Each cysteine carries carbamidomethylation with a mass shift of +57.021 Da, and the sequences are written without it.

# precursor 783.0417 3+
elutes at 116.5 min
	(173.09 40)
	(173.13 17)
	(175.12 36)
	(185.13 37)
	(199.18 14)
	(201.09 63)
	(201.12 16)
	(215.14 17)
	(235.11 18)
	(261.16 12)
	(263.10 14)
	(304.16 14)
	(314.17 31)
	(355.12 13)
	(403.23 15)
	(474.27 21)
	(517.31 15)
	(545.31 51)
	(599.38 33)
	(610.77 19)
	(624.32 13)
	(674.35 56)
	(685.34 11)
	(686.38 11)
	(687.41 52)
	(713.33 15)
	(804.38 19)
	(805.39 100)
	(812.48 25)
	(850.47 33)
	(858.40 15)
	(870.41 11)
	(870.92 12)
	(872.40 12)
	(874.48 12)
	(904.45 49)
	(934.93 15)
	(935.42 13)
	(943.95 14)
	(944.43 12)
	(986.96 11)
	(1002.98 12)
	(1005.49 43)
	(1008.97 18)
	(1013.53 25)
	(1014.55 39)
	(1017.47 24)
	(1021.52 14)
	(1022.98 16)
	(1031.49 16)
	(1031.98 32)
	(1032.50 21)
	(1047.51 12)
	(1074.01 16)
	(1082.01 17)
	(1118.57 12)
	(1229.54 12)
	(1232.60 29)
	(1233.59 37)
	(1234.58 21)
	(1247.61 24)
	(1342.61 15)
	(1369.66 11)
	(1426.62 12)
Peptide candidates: {"AEIFEQMEHNLTVMEAAVER": 0.99}
Theoretical neutral mass: 2346.0984 Da | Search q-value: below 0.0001 | From protein: L-serine dehydratase (BATR1942_05725, A0ABM5LW52) | Location: 36-55 | Measured neutral mass: 2346.103 Da
Fragment ions:
y1: 175.12
y2: 304.16
y3: 403.23
y4: 474.27
y5: 545.31
y6: 674.35
y7: 805.39
y8: 904.45
y9: 1005.49
y10: 1118.57
y12++: 685.34
y16++: 943.95
y17++: 1017.47
y18++: 1074.01
b2: 201.09
b3: 314.17
b10: 1229.54
b11: 1342.61
y15-H2O++: 870.41
y15-NH3++: 870.92
y16-H2O++: 934.93
y16-NH3++: 935.42
y17-NH3++: 1008.97
b12-NH3: 1426.62
b12-H2O++: 713.33
a2: 173.09
internal TV-CO: 173.13
internal TV: 201.12
internal LT: 215.14
internal IF: 261.16

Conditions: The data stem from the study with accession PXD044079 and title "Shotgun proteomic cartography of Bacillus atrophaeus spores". Organism: Bacillus atrophaeus ATCC 9372. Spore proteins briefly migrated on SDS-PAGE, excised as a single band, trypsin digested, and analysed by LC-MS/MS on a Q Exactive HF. Sample details: strain: ATCC 9372; material: spores; extract: SDS-PAGE single band, trypsin digest. The enzyme used for digestion was trypsin. Note that the instrument was Q Exactive HF.